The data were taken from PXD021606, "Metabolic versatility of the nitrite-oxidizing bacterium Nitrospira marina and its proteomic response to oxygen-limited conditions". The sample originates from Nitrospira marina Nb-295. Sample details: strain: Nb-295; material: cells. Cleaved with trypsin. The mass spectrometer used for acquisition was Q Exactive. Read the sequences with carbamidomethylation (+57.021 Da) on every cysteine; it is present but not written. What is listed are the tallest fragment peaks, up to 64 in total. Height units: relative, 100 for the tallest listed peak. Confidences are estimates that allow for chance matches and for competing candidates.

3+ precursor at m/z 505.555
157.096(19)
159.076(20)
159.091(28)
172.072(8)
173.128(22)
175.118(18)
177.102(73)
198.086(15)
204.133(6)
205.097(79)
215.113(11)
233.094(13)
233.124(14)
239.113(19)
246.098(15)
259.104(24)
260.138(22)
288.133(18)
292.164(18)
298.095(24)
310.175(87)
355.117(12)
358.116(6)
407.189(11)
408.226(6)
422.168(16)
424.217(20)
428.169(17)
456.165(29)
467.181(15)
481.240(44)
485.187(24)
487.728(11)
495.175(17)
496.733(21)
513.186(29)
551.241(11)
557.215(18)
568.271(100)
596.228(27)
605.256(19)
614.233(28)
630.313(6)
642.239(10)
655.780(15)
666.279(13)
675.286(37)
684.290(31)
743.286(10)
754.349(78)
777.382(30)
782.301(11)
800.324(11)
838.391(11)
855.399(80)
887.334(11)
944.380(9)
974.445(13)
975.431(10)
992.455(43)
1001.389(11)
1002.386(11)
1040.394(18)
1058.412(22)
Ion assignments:
mz,ion
159.076,int GT
159.091,immonium W
172.072,int GN
177.102,a2+
205.097,b2+
239.113,int HT
259.104,int SGN
288.133,b3-H2O+
292.164,y2-H2O+
298.095,int CH
310.175,y2+
355.117,int GCH
407.189,y3-NH3+
422.168,int SGNY
424.217,y3+
456.165,int TGCH
481.240,y4+
487.728,y8-H2O++
496.733,y8++
551.241,y5-NH3+
568.271,y5+
605.256,y10++
642.239,b6-H2O+
655.780,y11++
675.286,y12-H2O++
684.290,y12++
743.286,b7-H2O+
754.349,y6+
855.399,y7+
974.445,y8-H2O+
975.431,y8-NH3+
992.455,y8+
Putative peptide: FGTGCHTWSGNYK, probability 99%
Formula: C67H91N19O20S
Measured neutral mass: 1513.643 Da
Stretches of unproven order: G4-C5, Y12-K13